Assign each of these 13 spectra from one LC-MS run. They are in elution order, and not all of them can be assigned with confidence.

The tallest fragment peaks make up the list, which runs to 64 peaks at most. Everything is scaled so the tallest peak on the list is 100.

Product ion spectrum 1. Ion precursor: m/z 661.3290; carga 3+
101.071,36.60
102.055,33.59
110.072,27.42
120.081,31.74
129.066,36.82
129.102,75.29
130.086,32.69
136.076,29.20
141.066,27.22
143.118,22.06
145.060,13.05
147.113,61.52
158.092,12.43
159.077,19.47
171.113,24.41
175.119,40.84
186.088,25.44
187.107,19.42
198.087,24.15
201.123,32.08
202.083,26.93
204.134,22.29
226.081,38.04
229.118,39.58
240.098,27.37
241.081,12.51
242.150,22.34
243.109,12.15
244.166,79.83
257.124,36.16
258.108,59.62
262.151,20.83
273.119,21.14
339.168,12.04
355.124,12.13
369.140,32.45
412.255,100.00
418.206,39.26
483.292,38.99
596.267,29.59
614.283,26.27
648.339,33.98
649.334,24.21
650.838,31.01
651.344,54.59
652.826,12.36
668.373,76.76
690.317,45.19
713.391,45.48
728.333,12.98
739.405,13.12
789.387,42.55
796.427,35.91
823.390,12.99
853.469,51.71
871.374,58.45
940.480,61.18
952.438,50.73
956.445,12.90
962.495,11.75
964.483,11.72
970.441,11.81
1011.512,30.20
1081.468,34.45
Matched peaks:
  147.113 y1 +K
  244.166 y2 +P
  412.255 y4 +PA
  483.292 y5 +A
  242.150 y5(2+)
  668.373 y7 +GQ
  739.405 y8 +A
  796.427 y9 +G
  853.469 y10 +G
  940.480 y11 +S
  1011.512 y12 +A
  614.283 b5
  871.374 b8 +EGA
  970.441 b9 +V
  129.102 y1-H2O
  130.086 y1-NH3
  651.344 y7-NH3
  789.387 y18-NH3(2+)
  241.081 b2-H2O
  369.140 b3-H2O
  596.267 b5-H2O
  952.438 b9-H2O
  102.055 a1
  129.066 GA internal
  141.066 AS-H2O internal
  143.118 AV-CO internal
  145.060 SG internal
  158.092 GQ-CO internal
  159.077 AS internal
  171.113 AV internal
  186.088 GQ internal
  201.123 VE-CO internal
  202.083 SGG internal
  229.118 VE internal
  240.098 EQ-H2O internal
  243.109 GGAG internal
  257.124 QQ internal
  258.108 EQ internal
  273.119 ASGG internal
  101.071 imm Q
Leading candidate: EEQQVEGAVASGGAGQAPAPK isolated at M+1 (0.98)
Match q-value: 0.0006
From protein: Uncharacterized protein (D9Q98_009013, A0A9D4YTR0)
Location: 141-161
Measured neutral mass: 1980.965 Da (M+1 peak)

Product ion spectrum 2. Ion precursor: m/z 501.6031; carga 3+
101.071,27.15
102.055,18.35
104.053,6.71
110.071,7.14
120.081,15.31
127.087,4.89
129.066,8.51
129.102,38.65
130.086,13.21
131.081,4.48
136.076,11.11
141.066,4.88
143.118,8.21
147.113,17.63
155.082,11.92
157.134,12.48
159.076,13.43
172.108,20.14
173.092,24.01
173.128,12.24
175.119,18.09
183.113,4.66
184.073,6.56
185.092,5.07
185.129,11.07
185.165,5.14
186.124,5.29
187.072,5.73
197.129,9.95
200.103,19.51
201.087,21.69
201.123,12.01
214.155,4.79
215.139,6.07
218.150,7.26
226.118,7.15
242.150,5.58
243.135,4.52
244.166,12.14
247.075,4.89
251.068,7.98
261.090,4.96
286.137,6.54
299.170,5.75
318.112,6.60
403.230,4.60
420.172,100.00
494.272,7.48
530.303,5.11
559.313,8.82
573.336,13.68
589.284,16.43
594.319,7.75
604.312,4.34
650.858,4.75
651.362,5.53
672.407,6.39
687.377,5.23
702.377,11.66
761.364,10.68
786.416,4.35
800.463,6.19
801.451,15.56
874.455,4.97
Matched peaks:
  147.113 y1 +K
  218.150 y2 +A
  761.364 y7
  594.319 y11(2+)
  650.858 y12(2+) +L
  201.087 b2 +AE
  129.102 y1-H2O
  130.086 y1-NH3
  201.123 y2-NH3
  173.092 a2
  102.055 imm E
  651.362 y12(2+) M+1
Leading candidate: AELALNKGDEELAK isolated at M+2 (0.85); else another sequence or form (0.15)
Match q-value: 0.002
From protein: Membrane-associated 30 kDa chloroplastic (D9Q98_001461, A0A9D4U1Y9)
Location: 130-143
Measured neutral mass: 1501.787 Da (M+2 peak)

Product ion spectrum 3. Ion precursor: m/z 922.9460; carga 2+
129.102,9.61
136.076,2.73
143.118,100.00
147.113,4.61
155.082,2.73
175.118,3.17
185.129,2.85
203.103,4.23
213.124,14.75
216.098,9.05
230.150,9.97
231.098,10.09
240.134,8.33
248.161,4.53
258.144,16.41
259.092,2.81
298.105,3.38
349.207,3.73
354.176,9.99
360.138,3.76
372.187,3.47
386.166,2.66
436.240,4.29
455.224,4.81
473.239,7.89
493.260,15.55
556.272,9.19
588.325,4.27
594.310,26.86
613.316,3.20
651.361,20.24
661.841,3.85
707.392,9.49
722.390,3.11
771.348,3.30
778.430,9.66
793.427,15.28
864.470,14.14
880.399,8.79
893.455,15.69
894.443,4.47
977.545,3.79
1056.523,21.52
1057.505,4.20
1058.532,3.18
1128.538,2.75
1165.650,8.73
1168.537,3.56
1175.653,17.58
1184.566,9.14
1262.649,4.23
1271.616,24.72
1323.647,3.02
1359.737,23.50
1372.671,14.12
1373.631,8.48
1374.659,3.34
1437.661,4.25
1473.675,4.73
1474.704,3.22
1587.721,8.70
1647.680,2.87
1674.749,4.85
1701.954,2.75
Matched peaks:
  147.113 y1 +K
  248.161 y2 +T
  349.207 y3 +T
  436.240 y4 +S
  493.260 y5 +G
  594.310 y6 +T
  707.392 y7 +L
  778.430 y8 +A
  893.455 y9 +D
  1056.523 y10 +Y
  1184.566 y11 +Q
  1271.616 y12 +S
  1372.671 y13 +T
  258.144 b2 +[Carbamidomethyl]-LS
  372.187 b3 +N
  473.239 b4 +T
  129.102 y1-H2O
  240.134 b2-H2O
  354.176 b3-H2O
  455.224 b4-H2O
  556.272 b5-H2O
  143.118 a1
  230.150 a2
  185.129 AL internal
  203.103 TT internal
  216.098 NT internal
  136.076 imm Y
Leading candidate: [Carbamidomethyl]-LSNTTSQYDALTGSTTK (0.65); else another sequence or form (0.35)
Measured neutral mass: 1843.877 Da

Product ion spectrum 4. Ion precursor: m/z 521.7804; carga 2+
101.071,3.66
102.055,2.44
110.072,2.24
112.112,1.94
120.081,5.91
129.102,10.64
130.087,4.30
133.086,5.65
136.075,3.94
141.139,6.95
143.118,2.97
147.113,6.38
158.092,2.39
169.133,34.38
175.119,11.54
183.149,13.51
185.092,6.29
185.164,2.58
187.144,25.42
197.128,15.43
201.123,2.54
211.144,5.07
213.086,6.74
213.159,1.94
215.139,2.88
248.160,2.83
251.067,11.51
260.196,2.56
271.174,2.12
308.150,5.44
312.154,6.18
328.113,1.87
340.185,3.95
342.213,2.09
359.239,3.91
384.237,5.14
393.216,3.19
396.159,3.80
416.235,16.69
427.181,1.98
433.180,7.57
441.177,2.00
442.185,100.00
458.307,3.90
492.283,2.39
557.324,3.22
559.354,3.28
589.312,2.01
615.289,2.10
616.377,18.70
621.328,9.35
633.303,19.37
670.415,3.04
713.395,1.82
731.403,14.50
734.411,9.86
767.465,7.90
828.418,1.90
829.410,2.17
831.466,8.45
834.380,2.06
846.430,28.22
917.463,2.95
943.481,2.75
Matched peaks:
  175.119 y1 +R
  359.239 y3 +AI
  458.307 y4 +V
  559.354 y5 +T
  616.377 y6 +G
  731.403 y7 +D
  846.430 y8 +D
  917.463 y9 +A
  197.128 b2 +[Delta:H(2)C(2)]-VA
  312.154 b3 +D
  427.181 b4 +D
  158.092 y1-NH3
  271.174 y2-NH3
  342.213 y3-NH3
  713.395 y7-H2O
  828.418 y8-H2O
  829.410 y8-NH3
  169.133 a2
Leading candidate: [Delta:H(2)C(2)]-VADDGTVAIR (0.70); else another sequence or form (0.30)
Measured neutral mass: 1041.546 Da

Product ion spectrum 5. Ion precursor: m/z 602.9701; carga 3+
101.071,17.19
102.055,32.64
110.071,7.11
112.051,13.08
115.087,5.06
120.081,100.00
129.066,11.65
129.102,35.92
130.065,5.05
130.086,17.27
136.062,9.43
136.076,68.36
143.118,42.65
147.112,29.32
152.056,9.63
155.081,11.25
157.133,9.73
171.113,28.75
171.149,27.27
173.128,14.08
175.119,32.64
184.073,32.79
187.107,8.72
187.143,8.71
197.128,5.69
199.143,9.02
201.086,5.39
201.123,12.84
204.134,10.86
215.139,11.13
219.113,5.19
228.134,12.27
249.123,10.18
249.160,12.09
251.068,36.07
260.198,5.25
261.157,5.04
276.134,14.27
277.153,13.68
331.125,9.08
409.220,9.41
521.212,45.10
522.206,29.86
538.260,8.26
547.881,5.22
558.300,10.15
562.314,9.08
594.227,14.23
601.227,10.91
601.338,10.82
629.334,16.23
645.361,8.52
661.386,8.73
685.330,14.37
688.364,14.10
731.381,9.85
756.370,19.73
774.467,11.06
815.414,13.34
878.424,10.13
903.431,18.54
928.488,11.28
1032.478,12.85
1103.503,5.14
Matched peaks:
  147.112 y1 +K
  260.198 y2 +I
  645.361 y6
  199.143 b2 +VV
  129.102 y1-H2O
  130.086 y1-NH3
  171.149 a2
  102.055 imm E
  120.081 imm F
Leading candidate: VVGAFLEGGSDEENAAIK isolated at M+1 (0.60); else another sequence or form (0.40)
Measured neutral mass: 1805.888 Da (M+1 peak)

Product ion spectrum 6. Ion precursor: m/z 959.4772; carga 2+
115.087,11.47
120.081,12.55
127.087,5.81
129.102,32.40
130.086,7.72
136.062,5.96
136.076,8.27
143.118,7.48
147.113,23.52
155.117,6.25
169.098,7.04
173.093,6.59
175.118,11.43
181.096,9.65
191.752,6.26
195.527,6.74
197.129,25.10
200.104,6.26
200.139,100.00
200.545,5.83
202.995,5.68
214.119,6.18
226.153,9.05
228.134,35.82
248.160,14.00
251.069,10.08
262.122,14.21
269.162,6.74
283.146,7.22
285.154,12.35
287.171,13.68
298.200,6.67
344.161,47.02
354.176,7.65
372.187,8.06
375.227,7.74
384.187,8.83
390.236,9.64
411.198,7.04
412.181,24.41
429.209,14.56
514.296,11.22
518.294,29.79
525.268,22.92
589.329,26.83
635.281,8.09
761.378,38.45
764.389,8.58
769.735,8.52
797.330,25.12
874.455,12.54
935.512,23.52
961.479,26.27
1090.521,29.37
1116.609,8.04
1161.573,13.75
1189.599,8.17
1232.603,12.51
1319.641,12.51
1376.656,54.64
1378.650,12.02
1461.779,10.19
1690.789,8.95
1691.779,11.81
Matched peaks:
  147.113 y1 +K
  248.160 y2 +T
  390.236 y4 +AA
  518.294 y6 +GA
  589.329 y7 +A
  761.378 y9 +GD
  874.455 y10 +L
  1090.521 y12 +ES
  1161.573 y13 +A
  1232.603 y14 +A
  1319.641 y15 +S
  1376.656 y16 +G
  228.134 b2 +[Carbamidomethyl]-GI
  285.154 b3 +G
  372.187 b4 +S
  429.209 b5 +G
  129.102 y1-H2O
  130.086 y1-NH3
  354.176 b4-H2O
  411.198 b5-H2O
  200.139 a2
  173.093 AT internal
  200.104 AGA internal
  214.119 AAA internal
Leading candidate: [Carbamidomethyl]-GIGSGIGSAAESLGDAGAAATK (0.60); else another sequence or form (0.40)
Measured neutral mass: 1916.940 Da

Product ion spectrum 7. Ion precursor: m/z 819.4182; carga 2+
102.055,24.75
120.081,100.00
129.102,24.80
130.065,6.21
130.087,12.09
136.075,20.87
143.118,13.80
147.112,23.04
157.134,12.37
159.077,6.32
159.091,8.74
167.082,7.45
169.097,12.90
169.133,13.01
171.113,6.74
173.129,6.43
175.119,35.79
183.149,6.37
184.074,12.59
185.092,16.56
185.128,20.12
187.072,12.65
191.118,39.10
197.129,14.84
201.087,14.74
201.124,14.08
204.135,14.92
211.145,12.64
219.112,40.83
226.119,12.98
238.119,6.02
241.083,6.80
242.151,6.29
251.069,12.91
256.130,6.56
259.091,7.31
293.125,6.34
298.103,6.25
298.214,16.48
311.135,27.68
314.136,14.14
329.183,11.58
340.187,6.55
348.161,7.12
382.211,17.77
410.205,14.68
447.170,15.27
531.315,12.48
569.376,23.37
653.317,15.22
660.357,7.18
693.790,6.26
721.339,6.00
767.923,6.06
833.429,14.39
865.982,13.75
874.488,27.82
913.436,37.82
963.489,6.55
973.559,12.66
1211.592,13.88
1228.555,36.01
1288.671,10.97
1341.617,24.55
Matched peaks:
  147.112 y1 +K
  531.315 y5
  660.357 y6 +E
  874.488 y8 +TL
  973.559 y9 +V
  1288.671 y12 +GEE
  219.112 b2 +FA
  348.161 b3 +E
  129.102 y1-H2O
  130.087 y1-NH3
  201.124 y2-NH3
  329.183 y3-H2O
  191.118 a2
  102.055 imm E
  120.081 imm F
Leading candidate: FAEGEEVTLEALEAK isolated at M+2 (0.90)
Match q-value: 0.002
From protein: Large ribosomal subunit protein uL15/eL18 domain-containing protein (D9Q98_002976, A0A9D4TUH4)
Location: 140-154
Measured neutral mass: 1636.822 Da (M+2 peak)

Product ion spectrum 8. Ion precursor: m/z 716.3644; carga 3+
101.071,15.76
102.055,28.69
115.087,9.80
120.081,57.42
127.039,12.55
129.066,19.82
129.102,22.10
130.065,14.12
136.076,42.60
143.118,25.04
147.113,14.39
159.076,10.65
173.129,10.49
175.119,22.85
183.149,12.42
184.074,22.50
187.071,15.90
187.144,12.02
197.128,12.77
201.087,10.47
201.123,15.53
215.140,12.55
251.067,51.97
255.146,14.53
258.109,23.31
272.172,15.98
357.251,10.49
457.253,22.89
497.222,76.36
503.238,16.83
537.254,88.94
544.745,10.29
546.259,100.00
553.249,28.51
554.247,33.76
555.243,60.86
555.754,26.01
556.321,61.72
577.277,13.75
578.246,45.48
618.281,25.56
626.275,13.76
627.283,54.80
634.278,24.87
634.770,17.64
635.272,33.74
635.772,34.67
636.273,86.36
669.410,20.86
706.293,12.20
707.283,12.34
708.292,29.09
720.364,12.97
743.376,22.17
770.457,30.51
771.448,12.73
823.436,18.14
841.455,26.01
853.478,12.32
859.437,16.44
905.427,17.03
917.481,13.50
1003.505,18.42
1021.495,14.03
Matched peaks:
  175.119 y1 +R
  272.172 y2 +P
  457.253 y4 +AN
  556.321 y5 +V
  669.410 y6 +I
  770.457 y7 +T
  917.481 y8 +M[Oxidation]
  129.066 b2 +AG
  258.109 b3 +E
  255.146 y2-NH3
  101.071 a2
  102.055 imm E
Leading candidate: AGELSAEELESIM[Oxidation]TIVANPR isolated at M+1 (0.90)
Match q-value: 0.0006
From protein: 40S ribosomal protein S18 (D9Q98_006599, A0A9D4YVE2)
Location: 57-76
Measured neutral mass: 2146.071 Da (M+1 peak)

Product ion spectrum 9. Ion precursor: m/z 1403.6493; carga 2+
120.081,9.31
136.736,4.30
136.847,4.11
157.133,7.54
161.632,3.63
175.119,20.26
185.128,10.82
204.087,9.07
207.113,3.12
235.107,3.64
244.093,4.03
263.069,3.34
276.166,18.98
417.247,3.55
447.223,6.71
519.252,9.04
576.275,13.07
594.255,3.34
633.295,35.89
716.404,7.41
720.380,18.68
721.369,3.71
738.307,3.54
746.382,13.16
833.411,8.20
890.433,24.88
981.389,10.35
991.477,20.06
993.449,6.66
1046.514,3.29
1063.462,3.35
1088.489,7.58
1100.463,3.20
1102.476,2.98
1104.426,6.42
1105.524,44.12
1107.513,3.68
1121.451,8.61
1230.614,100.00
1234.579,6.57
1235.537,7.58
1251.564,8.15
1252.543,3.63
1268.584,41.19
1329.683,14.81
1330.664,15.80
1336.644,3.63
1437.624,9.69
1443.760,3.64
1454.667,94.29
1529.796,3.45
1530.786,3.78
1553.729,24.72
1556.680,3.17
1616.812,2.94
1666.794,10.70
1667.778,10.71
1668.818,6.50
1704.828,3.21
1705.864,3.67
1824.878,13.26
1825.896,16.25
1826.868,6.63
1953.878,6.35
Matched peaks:
  175.119 y1 +R
  276.166 y2 +T
  519.252 y5 +GGE
  576.275 y6 +G
  633.295 y7 +G
  746.382 y8 +L
  833.411 y9 +S
  890.433 y10 +G
  991.477 y11 +T
  1105.524 y12 +N
  1268.584 y13 +Y
  1454.667 y14 +W
  1553.729 y15 +V
  1824.878 y18 +GTL
  185.128 b2 +AI
  447.223 b4 +FD
  594.255 b5 +M[Oxidation]
  738.307 b7 +GS
  981.389 b9 +NE
  1252.543 b12 +GTL
  1088.489 y12-NH3
  1251.564 y13-NH3
  1437.624 y14-NH3
  1121.451 b11-H2O
  1235.537 b12-NH3
  157.133 a2
  244.093 NE internal
  263.069 DM[Oxidation] internal
  120.081 imm F
  1825.896 y18 M+1
Leading candidate: AIFDM[Oxidation]GSNEGTLVWYNTGSLGGGGETR isolated at M+1 (0.99)
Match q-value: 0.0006
From protein: Uncharacterized protein (D9Q98_006435, A0A9D4TKD1)
Location: 174-200
Measured neutral mass: 2805.284 Da (M+1 peak)

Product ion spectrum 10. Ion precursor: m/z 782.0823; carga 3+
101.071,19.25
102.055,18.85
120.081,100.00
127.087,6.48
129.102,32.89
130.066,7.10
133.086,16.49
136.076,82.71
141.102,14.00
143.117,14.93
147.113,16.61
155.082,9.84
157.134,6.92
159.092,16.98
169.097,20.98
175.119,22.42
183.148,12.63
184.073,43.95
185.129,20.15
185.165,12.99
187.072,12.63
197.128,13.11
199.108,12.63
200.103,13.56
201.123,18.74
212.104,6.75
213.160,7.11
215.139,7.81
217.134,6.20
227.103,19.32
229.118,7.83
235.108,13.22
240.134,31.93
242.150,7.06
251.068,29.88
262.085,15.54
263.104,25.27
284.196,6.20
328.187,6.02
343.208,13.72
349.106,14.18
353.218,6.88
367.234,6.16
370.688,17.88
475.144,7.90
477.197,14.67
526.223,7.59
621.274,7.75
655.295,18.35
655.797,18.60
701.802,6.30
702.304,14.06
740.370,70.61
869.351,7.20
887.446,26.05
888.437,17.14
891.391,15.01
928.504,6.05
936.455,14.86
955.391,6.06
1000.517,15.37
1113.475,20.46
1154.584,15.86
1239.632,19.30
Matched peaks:
  175.119 y1 +R
  343.208 y3 +PA
  740.370 y7
  370.688 y7(2+)
  887.446 y8 +F
  1000.517 y9 +I
  1239.632 y12 +PAA
  185.129 b2 +AL
  157.134 a2
  240.134 PAA internal
  353.218 PAAI internal
  102.055 imm E
  120.081 imm F
  136.076 imm Y
Leading candidate: ALLTAVDSLGYPAAIFPGNEPAR isolated at M+1 (0.90)
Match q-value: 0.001
From protein: Plastid lipid-associated protein/fibrillin conserved domain-containing protein (D9Q98_010128, A0A9D4TN52)
Location: 46-68
Measured neutral mass: 2343.225 Da (M+1 peak)

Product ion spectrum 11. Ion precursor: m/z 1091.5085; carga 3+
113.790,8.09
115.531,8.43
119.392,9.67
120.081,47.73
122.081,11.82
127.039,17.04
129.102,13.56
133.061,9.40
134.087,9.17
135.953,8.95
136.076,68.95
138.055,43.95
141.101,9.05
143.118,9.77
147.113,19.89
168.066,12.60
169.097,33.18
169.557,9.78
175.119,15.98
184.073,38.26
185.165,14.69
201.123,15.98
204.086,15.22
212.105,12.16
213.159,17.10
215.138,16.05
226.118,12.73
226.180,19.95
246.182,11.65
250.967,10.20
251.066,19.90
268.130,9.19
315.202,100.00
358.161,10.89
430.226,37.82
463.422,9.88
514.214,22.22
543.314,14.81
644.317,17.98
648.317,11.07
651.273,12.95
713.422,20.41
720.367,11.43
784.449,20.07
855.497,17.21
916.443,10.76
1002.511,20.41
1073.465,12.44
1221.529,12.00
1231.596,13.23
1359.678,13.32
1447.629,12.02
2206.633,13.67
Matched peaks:
  147.113 y1 +K
  315.202 y3 +PA
  430.226 y4 +D
  543.314 y5 +I
  713.422 y7 +GI
  784.449 y8 +A
  855.497 y9 +A
  1002.511 y10 +M[Oxidation]
  1359.678 y13 +EDL
  213.159 b2 +VL
  129.102 y1-H2O
  201.123 y2-NH3
  185.165 a2
  141.101 PA-CO internal
  169.097 PA internal
  212.105 NP internal
  358.161 LED internal
  120.081 imm F
  136.076 imm Y
Leading candidate: VLEDDNPNFGYNAATGAYEDLM[Oxidation]AAGIIDPAK isolated at M+1 (0.85); else another sequence or form (0.15)
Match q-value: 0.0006
From protein: Uncharacterized protein (D9Q98_004164, A0A9D4TRI4)
Location: 511-541
Measured neutral mass: 3271.504 Da (M+1 peak)

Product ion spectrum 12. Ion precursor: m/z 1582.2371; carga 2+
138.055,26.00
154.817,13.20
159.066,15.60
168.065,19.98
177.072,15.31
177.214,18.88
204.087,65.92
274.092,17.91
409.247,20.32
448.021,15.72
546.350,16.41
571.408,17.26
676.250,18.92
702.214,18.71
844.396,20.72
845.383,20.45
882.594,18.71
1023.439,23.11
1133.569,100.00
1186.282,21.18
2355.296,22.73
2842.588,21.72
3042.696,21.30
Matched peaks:
  409.247 y3 +VYK
  1133.569 y10
  676.250 b6
  1023.439 b9 +SFL
Leading candidate: DPQDGYSFLYPFGWQEVPVDGQDIVYK isolated at M+1 (0.55); else another sequence or form (0.45)
Measured neutral mass: 3162.460 Da (M+1 peak)

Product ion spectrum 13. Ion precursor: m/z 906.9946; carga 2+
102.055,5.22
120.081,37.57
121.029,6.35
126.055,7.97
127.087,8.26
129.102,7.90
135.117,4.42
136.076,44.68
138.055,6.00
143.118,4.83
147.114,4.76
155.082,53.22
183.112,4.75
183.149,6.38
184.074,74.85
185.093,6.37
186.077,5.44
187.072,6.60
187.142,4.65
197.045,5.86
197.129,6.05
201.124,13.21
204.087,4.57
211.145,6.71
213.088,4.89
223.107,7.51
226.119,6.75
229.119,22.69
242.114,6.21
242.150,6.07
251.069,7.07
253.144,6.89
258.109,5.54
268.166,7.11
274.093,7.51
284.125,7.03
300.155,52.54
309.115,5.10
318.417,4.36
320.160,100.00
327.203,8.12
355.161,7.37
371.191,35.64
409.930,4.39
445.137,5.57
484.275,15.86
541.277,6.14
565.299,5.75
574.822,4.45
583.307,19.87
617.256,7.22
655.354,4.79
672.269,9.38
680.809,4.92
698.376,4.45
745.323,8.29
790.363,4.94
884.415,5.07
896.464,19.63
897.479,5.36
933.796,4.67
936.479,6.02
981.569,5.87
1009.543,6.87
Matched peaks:
  223.107 y2 +GF
  320.160 y3 +P
  229.119 b2 +DL
  300.155 b3 +A
  371.191 b4 +A
  484.275 b5 +L
  201.124 a2
  897.479 prec-H2O(2+)
  242.114 PSG internal
  268.166 LPG internal
  583.307 PSGILD internal
  102.055 imm E
  120.081 imm F
Leading candidate: DLAALPSGILDLAELPGF isolated at M+1 (0.70); else another sequence or form (0.30)
Measured neutral mass: 1811.975 Da (M+1 peak)

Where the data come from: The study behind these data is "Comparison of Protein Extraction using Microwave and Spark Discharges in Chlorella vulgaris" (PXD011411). The sample material stems from Chlorella vulgaris. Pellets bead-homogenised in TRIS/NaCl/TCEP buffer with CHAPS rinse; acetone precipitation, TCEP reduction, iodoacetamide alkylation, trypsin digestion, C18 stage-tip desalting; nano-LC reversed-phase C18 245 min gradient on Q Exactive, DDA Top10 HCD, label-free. Sample details: material: whole cells; treatment: spark discharge; extract: pellet; time: directly processed. Digestion enzyme: trypsin. Instrument: Q Exactive, HCD.